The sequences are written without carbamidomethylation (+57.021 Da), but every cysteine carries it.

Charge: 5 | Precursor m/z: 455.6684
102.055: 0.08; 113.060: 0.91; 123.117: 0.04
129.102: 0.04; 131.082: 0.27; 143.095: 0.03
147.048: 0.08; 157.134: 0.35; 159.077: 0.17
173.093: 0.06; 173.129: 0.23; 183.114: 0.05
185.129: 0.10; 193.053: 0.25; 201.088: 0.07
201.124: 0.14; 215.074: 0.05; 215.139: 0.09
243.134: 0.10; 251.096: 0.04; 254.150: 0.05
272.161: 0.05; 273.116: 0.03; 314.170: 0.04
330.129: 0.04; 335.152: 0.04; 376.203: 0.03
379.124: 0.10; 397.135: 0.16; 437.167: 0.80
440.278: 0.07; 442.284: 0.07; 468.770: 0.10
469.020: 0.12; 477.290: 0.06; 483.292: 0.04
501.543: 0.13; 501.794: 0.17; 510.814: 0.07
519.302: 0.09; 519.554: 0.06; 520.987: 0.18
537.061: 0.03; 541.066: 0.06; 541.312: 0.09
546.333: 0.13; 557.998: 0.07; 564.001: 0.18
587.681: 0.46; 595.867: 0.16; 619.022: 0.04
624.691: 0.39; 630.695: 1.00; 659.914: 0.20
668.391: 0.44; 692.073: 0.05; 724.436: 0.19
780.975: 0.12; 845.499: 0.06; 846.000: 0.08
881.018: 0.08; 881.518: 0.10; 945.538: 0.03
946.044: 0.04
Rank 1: LSAIEAELEKVAHQLQALRR-[Amidated], probability 0.99
Modifications: amidation on the C-terminus | Molecular formula: C99H172N32O29 | Monoisotopic mass: 2273.2968 Da | Intensity explained: 58% | Bond coverage: 12 of 19 | Taxon: Homo sapiens | Residues whose order the peaks leave open: L1-S2, Q14-R20
Explained peaks:
102.06	immonium E
131.08	internal-SA-CO
157.13	internal-AI-CO
159.08	internal-SA
173.09	internal-EA-CO
173.13	a2
183.11	b2-H2O
185.13	internal-AI
201.09	internal-EA
201.12	b2
215.14	internal-IE-CO
243.13	internal-IE
254.15	b3-H2O
272.16	b3
314.17	internal-AIE
330.13	internal-EAE
440.28	y11(3+)
442.28	y7(2+)
483.29	y12(3+)
510.81	y8(2+)
520.99	y13(3+)
546.33	y9(2+)
564.00	y14(3+)
587.68	y15(3+)
595.87	y10(2+)
630.70	y16(3+)
659.91	y11(2+)
668.39	y17(3+)
692.07	y18(3+)
724.44	y12(2+)
780.98	y13(2+)
845.50	y14(2+)
846.00	y14(2+) isotope
881.02	y15(2+)
881.52	y15(2+) isotope
945.54	y16(2+)
946.04	y16(2+) isotope

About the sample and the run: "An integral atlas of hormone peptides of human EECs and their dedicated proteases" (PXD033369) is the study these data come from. Sample species: Homo sapiens. No protease digestion was performed before the peptides were measured. Instrument | Orbitrap Exploris 480.